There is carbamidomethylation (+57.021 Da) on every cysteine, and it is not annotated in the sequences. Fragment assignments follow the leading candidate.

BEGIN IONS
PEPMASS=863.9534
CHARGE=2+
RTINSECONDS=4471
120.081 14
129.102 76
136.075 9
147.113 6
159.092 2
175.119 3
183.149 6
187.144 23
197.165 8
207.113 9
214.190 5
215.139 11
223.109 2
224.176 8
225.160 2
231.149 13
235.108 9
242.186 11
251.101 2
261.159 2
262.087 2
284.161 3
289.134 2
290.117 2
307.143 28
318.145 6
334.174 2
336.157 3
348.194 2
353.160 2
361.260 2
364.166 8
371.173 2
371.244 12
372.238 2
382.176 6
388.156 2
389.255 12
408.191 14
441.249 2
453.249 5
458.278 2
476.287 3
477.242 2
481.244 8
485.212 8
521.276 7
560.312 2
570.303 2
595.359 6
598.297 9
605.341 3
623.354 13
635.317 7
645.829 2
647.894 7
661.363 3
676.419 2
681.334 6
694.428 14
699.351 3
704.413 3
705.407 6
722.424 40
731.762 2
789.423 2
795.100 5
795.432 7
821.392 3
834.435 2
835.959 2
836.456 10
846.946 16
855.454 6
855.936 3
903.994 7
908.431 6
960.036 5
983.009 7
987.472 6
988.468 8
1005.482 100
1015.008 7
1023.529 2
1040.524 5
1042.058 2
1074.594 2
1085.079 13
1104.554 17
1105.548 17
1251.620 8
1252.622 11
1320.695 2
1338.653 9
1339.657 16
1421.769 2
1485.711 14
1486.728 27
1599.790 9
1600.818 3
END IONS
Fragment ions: y(8) (1005.482) | y(1)-H2O (129.102) | b(6) (722.424) | y(2) (307.143) | int. LT-CO (187.144) | y(9) M+1 (1105.548) | y(9) (1104.554) | imm. F (120.081) | a(6) (694.428) | y(3) (408.191) | y(12) (1485.711) | b(5) (623.354) | b(3)-H2O (371.244) | b(3) (389.255) | b(2) (242.186) | y(10) M+1 (1252.622) | int. LT (215.139) | int. FS (235.108) | int. FS-CO (207.113) | y(11) (1338.653) | int. PSWNL (598.297) | b(2)-H2O (224.176) | int. FSF-H2O (364.166) | int. FSFV (481.244) | y(10) (1251.620) | int. PSWN (485.212) | y(4) (521.276) | y(5) (635.317) | int. FSF (382.176) | y(8)-H2O (987.472) | y(1) (147.113) | a(5) (595.359) | y(7) (908.431) | a(2) (214.190) | b(4) (476.287) | y(6) (821.392) | int. PSWNLT (699.351) | int. VPS (284.161) | b(6)-H2O (704.413) | b(5)-H2O (605.341) | b(4)-H2O (458.278) | int. SFV (334.174) | y(2)-H2O (289.134) | a(3) (361.260) | int. PSW (371.173) | b(2)-NH3 (225.160) | int. LF (261.159) | imm. W (159.092) | int. TC (262.087) | int. LFS (348.194) | y(2)-NH3 (290.117) | int. PSW-H2O (353.160)
Interpretation: KLFSFVPSWNLTCK, secure
Modifications: only the fixed ones
Formula: C82H123N19O20S
Share of listed intensity explained: 69%
Bonds covered: 12 of 13
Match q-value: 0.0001
Source protein: Apoptosis-associated speck-like protein containing a CARD (Pycard, Q9EPB4)
Organism: Mus musculus
Residues whose order the peaks leave open: K1-L2

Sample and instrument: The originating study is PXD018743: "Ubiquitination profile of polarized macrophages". Species of origin: Mus musculus. The sample: material: macrophages; treatment: vehicle (PBS); extract: K-ε-GG ubiquitin remnant peptide enrichment. The protease used was trypsin. For these measurements the instrument was Q Exactive and fragmentation was done by HCD.